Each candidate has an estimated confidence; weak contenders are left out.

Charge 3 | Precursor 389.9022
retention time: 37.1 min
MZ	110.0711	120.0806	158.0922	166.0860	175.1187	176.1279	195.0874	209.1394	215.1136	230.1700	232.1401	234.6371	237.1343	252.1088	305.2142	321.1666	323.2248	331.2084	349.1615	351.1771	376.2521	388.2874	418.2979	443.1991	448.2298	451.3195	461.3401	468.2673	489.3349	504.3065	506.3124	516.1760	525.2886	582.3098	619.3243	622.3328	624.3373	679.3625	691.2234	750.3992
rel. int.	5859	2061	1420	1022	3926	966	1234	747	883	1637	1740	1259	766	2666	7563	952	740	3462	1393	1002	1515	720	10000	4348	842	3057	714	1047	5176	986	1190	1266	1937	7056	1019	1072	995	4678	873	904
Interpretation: (tmtpro)-LAPGGHVGR (confidence 99%)
Elemental formula: C45[13C]7H87N15[15N]2O13
Share of listed intensity explained: 73%
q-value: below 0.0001
Stretches of unproven order: none
Assignments:
  418.30 b1
  305.21 tag ion
  582.31 y6
  110.07 H immonium
  489.33 b2
  679.36 y7
  175.12 y1
  331.21 y3
  252.11 int(GGH)
  525.29 y5
  232.14 y2
  158.09 y1-NH3
  349.16 int(PGGH)
  234.64 y4++
  195.09 int(GH)
  468.27 y4
  351.18 int(GGHV)
  750.40 y8
  215.11 y2-NH3
  448.23 int(PGGHV)
  237.13 int(HV)
  209.14 int(HV-CO)
  461.34 a2

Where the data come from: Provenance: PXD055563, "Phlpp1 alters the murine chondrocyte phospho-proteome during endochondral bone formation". The biological material was derived from Mus musculus. Sample conditions: material: chondrocytes; extract: total protein (unenriched); fraction: 09. Digest: trypsin. The data come from Orbitrap Fusion Lumos.